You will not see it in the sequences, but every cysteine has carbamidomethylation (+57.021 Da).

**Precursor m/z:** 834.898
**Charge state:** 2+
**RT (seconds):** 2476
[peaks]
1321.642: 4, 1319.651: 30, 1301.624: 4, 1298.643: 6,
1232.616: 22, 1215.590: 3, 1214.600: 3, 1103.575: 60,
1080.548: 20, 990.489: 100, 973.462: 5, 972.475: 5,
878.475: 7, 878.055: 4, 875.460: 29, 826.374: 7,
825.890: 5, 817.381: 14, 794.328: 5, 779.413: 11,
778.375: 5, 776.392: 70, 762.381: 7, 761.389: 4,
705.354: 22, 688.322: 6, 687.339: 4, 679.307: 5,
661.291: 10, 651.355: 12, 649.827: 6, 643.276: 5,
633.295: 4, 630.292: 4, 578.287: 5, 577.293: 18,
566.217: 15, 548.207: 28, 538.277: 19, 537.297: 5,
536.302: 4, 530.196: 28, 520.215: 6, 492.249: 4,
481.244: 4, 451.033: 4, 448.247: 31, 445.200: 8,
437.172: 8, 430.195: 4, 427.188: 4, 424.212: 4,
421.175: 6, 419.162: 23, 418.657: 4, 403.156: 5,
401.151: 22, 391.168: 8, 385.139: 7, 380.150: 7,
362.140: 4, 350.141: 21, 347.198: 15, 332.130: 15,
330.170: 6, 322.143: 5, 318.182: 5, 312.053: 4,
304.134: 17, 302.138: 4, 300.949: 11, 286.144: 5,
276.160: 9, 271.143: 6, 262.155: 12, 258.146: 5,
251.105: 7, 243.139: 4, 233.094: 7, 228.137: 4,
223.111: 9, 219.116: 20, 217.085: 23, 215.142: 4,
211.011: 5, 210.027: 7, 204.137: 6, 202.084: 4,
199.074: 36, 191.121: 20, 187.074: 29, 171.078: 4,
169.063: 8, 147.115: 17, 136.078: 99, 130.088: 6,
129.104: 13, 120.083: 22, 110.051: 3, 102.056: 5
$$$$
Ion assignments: y9 at 990.489, Imm-Y at 136.078, y7 at 776.392, y10 at 1103.575, internal SE-H2O at 199.074, y4 at 448.247, y12 at 1319.651, b2 at 187.074, y8 at 875.460, b5-H2O at 548.207, internal SE at 217.085, b4-H2O at 419.162, y11 at 1232.616, y6 at 705.354, b3 at 350.141, y5 at 577.293, y1 at 147.115, b5 at 566.217, y3 at 347.198, b3-H2O at 332.130, y1-H2O at 129.104, b6-H2O at 661.291, y2 at 276.160, internal YS-CO at 223.111, b2-H2O at 169.063, internal SEID at 445.200, b4 at 437.172, prec-NH3^2 at 826.374, internal YS at 251.105, internal YSE at 380.150, internal YS-H2O at 233.094, y1-NH3 at 130.088, y6-NH3 at 688.322, y3-NH3 at 330.170, a1 at 102.056, b6 at 679.307, y9-H2O at 972.475, y9-NH3 at 973.462, y2-H2O at 258.146, b7 at 794.328, prec-H2O^2 at 825.890, internal DVA at 286.144, a3 at 322.143, internal ETA at 302.138, internal YSE-H2O at 362.140, internal EI-CO at 215.142, internal EI at 243.139, y6-H2O at 687.339, y11-NH3 at 1215.590, y11-H2O at 1214.600
Assignment: EGYSEIDVAQETAEK - secure
Chemical formula: C70H109N17O30; Monoisotopic mass: 1667.7526 Da; Intensity explained: 68%; Cleavages seen: 13 of 14; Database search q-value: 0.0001; Protein match: asparagine synthase (glutamine-hydrolyzing) (asnB, A0A1D2LRT6); Position in protein: 293-307; Order not shown by the fragments: E1-G2

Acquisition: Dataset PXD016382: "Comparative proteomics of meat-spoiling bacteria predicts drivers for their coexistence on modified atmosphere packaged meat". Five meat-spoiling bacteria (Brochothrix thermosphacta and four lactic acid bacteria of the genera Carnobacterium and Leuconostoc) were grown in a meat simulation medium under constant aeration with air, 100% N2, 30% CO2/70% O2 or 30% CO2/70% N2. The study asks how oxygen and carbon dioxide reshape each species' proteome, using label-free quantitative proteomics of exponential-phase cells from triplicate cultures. Sample conditions: material: bacterial cells; medium: meat simulation medium; time: exponential growth phase. Proteolysis: trypsin. MS2 spectra: HCD, acquired on Q Exactive HF-X.